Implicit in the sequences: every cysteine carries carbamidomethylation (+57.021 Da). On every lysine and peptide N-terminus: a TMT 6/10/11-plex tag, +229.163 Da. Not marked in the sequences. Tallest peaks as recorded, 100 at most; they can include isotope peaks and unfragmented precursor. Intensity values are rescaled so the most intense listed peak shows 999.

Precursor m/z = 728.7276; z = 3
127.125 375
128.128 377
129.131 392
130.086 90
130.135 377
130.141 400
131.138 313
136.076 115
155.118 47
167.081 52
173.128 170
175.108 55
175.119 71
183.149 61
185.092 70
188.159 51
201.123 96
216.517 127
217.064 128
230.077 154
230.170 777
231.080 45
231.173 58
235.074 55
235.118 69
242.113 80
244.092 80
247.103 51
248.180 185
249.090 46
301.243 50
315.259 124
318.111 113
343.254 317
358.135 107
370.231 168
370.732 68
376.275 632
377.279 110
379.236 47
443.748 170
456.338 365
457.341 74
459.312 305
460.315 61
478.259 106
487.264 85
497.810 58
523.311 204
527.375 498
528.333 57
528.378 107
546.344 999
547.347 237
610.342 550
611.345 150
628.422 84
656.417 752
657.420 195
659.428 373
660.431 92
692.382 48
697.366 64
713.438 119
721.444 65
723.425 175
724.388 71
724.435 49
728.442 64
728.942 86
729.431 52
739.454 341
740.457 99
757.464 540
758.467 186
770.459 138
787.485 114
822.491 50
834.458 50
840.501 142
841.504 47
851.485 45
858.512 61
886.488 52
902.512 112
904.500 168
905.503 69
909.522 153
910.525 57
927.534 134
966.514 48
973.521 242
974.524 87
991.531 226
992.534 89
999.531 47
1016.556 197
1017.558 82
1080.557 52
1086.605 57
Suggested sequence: ILAETM[Oxidation]SINDQLSM[Oxidation]K
Reliability: 0.99
Mods: oxidation on M6 and oxidation on M14 | Calculated mass: 2183.1583 Da | Precursor error: +1.2 ppm | Share of listed intensity explained: 81% | Bond coverage: 14 of 14 | Protein match: Paramyosin (A0A286QYA2) | Precursor neutral mass: 2183.161 Da | Stretches of unproven order: none
Fragment assignments:
376.275  y1
523.311  y2
610.342  y3
723.425  y4
851.485  y5
966.514  y6
1080.557  y7
343.254  b1
456.338  b2
527.375  b3
656.417  b4
757.464  b5
904.500  b6
991.531  b7
459.312  y2-CH4SO
546.344  y3-CH4SO
659.428  y4-CH4SO
787.485  y5-CH4SO
834.458  y5-NH3
902.512  y6-CH4SO
1016.556  y7-CH4SO
739.454  b5-H2O
840.501  b6-CH4SO
886.488  b6-H2O
927.534  b7-CH4SO
973.521  b7-H2O
1086.605  b8-H2O
315.259  a1
628.422  a4
173.128  internal SI-CO
201.123  internal SI
217.064  internal M[Oxidation]S-H2O
230.077  internal ND
231.080  internal TM[Oxidation]-H2O
235.074  internal M[Oxidation]S
244.092  internal DQ
249.090  internal TM[Oxidation]
358.135  internal NDQ
230.170  intact tag
127.125  reporter ion
128.128  reporter ion
129.131  reporter ion
130.135  reporter ion
130.141  reporter ion
131.138  reporter ion
231.173  intact tag M+1
377.279  y1 M+1
457.341  b2 M+1
460.315  y2-CH4SO M+1
528.378  b3 M+1
547.347  y3-CH4SO M+1
611.345  y3 M+1
657.420  b4 M+1
660.431  y4-CH4SO M+1
724.435  y4 M+1
740.457  b5-H2O M+1
758.467  b5 M+1
841.504  b6-CH4SO M+1
905.503  b6 M+1
974.524  b7-H2O M+1
992.534  b7 M+1
1017.558  y7-CH4SO M+1

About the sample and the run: Organism of origin: Haliotis discus hannai. Sample conditions: run type: fraction series; material: cerebral ganglion; time of day: 00:00 (group D) and 12:00 (group L) mixed in TMT set. Digestion protease: trypsin. Spectra were acquired by HCD fragmentation; the instrument was LTQ FT.